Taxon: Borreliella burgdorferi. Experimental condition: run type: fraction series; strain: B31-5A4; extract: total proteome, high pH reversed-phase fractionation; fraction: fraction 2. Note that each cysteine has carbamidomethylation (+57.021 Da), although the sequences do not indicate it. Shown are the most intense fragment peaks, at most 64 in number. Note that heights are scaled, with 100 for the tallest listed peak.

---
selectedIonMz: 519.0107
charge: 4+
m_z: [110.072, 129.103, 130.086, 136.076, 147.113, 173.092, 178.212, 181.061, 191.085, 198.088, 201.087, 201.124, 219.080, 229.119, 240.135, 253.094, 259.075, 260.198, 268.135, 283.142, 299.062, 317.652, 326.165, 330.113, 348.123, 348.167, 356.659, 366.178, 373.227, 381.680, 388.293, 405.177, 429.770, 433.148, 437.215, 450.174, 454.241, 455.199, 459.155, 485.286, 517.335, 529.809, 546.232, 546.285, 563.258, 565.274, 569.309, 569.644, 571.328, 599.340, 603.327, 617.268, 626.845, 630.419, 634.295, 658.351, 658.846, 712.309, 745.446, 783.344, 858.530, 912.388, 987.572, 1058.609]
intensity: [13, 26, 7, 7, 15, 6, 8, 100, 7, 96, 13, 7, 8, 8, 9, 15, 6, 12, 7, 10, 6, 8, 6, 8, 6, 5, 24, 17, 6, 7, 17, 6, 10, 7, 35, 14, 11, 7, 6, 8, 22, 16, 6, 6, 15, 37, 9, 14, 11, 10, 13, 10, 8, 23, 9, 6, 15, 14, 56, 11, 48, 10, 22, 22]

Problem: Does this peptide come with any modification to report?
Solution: Yes. Present: acetylation on the N-terminus, oxidation on M2 and oxidation on M8.

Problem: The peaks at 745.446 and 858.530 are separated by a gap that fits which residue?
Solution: Measured gap 113.084 versus residue mass 113.084: a match to leucine or isoleucine (L/I).

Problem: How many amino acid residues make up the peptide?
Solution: It has 17 residues.

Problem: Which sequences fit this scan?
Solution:
- (+42.01)-NM(+15.99)HDLAQM(+15.99)AEIDLEKIK (strong)

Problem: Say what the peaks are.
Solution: {"Imm-H": 110.07, "y1-H2O": 129.10, "y1-NH3": 130.09, "y1": 147.11, "y2": 260.20, "int. M(+15.99)AE-H2O": 330.11, "int. M(+15.99)AE": 348.12, "int. HDL": 366.18, "y6 2+": 373.23, "y3": 388.29, "y7 2+": 429.77, "int. HDLA": 437.22, "y8-H2O 2+": 485.29, "y4": 517.34, "y9 2+": 529.81, "y10-CH4SO 2+": 571.33, "y10 2+": 603.33, "y5": 630.42, "y11-H2O 2+": 658.35, "y11-NH3 2+": 658.85, "y6": 745.45, "y7": 858.53, "y8": 987.57, "y9": 1058.61}

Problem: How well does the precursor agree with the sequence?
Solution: m/z (calc) = 519.0052; error = +10.5 ppm.